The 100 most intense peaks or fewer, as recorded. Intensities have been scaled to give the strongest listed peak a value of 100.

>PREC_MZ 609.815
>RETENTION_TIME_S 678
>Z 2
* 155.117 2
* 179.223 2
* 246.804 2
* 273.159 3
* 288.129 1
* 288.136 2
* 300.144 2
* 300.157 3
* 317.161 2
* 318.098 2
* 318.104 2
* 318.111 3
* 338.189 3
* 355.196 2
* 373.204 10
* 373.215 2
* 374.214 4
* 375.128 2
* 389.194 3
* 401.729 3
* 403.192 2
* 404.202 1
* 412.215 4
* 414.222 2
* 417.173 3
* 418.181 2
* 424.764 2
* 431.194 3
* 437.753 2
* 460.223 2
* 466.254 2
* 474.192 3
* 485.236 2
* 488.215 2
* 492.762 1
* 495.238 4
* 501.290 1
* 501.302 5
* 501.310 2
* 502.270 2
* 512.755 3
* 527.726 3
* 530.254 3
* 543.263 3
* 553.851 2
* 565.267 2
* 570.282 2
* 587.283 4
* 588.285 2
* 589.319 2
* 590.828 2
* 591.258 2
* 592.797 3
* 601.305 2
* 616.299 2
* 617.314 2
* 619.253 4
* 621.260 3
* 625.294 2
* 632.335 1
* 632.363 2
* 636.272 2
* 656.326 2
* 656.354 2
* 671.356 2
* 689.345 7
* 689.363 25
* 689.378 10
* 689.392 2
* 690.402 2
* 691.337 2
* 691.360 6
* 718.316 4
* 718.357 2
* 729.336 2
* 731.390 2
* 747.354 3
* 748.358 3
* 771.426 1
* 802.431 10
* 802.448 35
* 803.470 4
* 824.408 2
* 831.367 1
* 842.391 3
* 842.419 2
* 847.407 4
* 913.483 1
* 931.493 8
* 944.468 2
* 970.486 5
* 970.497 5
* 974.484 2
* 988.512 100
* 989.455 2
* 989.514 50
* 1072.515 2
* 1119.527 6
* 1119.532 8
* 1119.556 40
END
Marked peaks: 373.204 (y3 +PEK), 501.302 (y4 +K), 632.335 (y5 +M), 689.363 (y6 +G), 802.448 (y7 +L), 401.729 (y7(2+)), 931.493 (y8 +E), 466.254 (y8(2+)), 988.512 (y9 +G), 1119.556 (y10 +M), 288.136 (b3 +VMG), 417.173 (b4 +E), 530.254 (b5 +L), 587.283 (b6 +G), 718.316 (b7 +M), 1072.515 (b10 +KPE), 355.196 (y3-H2O), 671.356 (y6-H2O), 913.483 (y8-H2O), 970.497 (y9-H2O), 502.270 (a5), 601.305 (precursor-NH3(2+)), 300.157 (internal-GEL), 317.161 (internal-GMK), 318.111 (internal-MGE), 431.194 (internal-MGEL), 588.285 (b6 13C), 989.514 (y9 13C)
Proposed sequence: VMGELGMKPEK
Match probability: 99%
Other possibilities: none found
Mods: none; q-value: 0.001; Protein match: Glutamine synthetase (glnA, A0A290MIA0); Neutral mass: 1217.615 Da

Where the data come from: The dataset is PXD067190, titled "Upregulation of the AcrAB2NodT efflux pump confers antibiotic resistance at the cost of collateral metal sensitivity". Sample source (organism): Caulobacter vibrioides. Conditions of this sample: material: whole cells (total protein fraction). Enzyme: trypsin. Which instrument? timsTOF Pro.